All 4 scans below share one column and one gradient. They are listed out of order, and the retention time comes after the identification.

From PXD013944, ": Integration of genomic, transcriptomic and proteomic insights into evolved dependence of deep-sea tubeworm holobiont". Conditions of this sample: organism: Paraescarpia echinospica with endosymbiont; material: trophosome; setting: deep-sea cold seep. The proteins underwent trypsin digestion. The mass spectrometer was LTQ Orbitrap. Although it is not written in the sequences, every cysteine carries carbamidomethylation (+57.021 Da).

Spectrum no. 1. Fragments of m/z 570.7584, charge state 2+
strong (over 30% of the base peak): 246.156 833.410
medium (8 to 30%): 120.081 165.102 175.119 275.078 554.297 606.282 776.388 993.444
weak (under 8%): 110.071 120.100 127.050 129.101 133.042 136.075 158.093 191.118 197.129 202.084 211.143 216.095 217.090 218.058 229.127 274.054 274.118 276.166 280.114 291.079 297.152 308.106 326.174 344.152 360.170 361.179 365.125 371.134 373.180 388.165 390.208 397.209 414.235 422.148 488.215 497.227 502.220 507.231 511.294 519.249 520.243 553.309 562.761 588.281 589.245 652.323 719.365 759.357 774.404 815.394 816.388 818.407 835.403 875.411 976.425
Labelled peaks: 833.410 y8, 606.282 y5, 120.081 F immonium, 776.388 y7, 993.444 y9, 175.119 y1, 275.078 CGG internal, 308.106 b2, 719.365 y6, 390.208 y3, 519.249 y4, 280.114 a2, 816.388 y8-NH3, 218.058 CG internal, 497.227 y9(2+), 815.394 y8-H2O, 488.215 y9-H2O(2+), 133.042 C(cam) immonium, 388.165 CGGL internal, 276.166 y2, 373.180 y3-NH3, 502.220 y4-NH3, 158.093 y1-NH3, 759.357 y7-NH3, 365.125 b3, 422.148 b4
Candidates:
- FCGGLSENTR (0.99)
Eluted at 21.9 min

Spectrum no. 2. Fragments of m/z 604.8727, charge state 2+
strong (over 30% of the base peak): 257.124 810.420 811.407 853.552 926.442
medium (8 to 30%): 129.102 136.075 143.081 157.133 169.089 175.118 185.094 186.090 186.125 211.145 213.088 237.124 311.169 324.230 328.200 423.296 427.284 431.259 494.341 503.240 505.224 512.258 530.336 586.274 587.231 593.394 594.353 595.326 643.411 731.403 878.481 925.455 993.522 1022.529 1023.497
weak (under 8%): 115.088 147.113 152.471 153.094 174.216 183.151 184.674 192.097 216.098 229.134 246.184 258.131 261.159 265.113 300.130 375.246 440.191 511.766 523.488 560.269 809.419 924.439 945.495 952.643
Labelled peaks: 853.552 y8, 257.124 b3, 324.230 PLI internal, 530.336 y5, 143.081 b2, 431.259 y4, 129.102 y1-H2O, 311.169 NVP internal, 423.296 VPLI internal, 643.411 y6, 427.284 y8(2+), 261.159 y2, 147.113 y1, 115.088 a2
Candidates:
- AANVPLIVAVNK (0.99)
Eluted at 46.7 min

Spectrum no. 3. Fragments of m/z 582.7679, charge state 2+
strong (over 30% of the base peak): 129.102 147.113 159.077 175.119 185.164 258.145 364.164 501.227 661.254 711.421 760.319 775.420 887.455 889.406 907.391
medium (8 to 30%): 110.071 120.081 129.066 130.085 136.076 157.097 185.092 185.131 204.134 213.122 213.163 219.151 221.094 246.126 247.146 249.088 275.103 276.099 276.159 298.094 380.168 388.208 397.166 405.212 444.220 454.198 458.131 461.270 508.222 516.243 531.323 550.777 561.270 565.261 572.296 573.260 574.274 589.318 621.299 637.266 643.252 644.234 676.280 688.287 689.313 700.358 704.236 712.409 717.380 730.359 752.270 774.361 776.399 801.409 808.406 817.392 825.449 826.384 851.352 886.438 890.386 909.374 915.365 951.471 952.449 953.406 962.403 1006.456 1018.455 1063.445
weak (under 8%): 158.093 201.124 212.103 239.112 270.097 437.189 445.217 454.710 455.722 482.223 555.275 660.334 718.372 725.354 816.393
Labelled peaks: 907.391 y7, 661.254 y5, 760.319 y6, 258.145 b3, 364.164 y3, 129.102 y1-H2O, 501.227 y4, 159.077 b2, 147.113 y1, 120.081 F immonium, 454.198 y7(2+), 110.071 H immonium, 130.085 y1-NH3, 204.134 y2, 644.234 y5-NH3, 1006.456 y8, 397.166 VCH internal, 405.212 b4
Candidates:
- TGVFVCHCGK (0.99)
Eluted at 18.2 min

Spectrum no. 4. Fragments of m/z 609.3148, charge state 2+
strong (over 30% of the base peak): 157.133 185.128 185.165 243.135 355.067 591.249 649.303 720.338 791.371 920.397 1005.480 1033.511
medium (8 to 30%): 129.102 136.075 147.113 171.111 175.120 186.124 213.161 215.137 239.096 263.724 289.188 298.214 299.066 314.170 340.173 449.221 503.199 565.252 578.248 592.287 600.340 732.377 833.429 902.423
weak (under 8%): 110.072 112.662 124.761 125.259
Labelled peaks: 791.371 y8, 157.133 a2, 1033.511 y10, 185.128 b2, 720.338 y7, 649.303 y6, 243.135 LE internal, 449.221 y4, 298.214 b3, 314.170 LEA internal, 129.102 y1-H2O, 289.188 y3, 147.113 y1
Candidates:
- AILEAAAECAAK (0.99)
Eluted at 34.5 min